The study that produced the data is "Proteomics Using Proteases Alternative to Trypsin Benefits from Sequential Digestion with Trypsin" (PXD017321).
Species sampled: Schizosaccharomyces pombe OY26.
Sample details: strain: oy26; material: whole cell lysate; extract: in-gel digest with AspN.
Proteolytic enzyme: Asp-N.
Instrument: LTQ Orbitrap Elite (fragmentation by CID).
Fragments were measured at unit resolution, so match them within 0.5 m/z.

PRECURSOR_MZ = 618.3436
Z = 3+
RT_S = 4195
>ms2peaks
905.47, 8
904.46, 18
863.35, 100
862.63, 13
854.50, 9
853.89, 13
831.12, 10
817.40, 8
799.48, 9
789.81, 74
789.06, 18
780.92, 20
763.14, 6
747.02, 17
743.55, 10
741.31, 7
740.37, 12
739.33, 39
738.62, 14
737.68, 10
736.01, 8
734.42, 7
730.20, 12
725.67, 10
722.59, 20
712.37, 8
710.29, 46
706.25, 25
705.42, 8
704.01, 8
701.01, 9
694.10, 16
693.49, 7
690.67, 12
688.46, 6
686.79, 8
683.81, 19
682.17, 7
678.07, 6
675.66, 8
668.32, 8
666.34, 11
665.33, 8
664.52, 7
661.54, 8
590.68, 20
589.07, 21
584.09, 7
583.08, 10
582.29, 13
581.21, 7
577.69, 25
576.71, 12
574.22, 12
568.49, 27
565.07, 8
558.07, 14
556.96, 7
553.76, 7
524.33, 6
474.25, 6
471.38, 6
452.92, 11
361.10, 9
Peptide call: KFTFTNPLSSKKLPASS
Confidence in the match: 0.99
Monoisotopic mass: 1852.0094 Da
Share of listed intensity explained: 37%
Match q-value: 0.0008
Taxon: Schizosaccharomyces pombe
Specificity: one end was not made by the enzyme
Peak identities: 361.10 -> y4, 452.92 -> y9(2+), 474.25 -> y5, 524.33 -> b4, 558.07 -> y11(2+), 665.33 -> y13(2+), 690.67 -> b12(2+), 712.37 -> y7-H2O, 739.33 -> b6 or y14(2+), 747.02 -> b13(2+), 789.81 -> y15(2+), 817.40 -> y8, 831.12 -> b15(2+), 863.35 -> y16(2+), 904.46 -> y9, 905.47 -> y9+i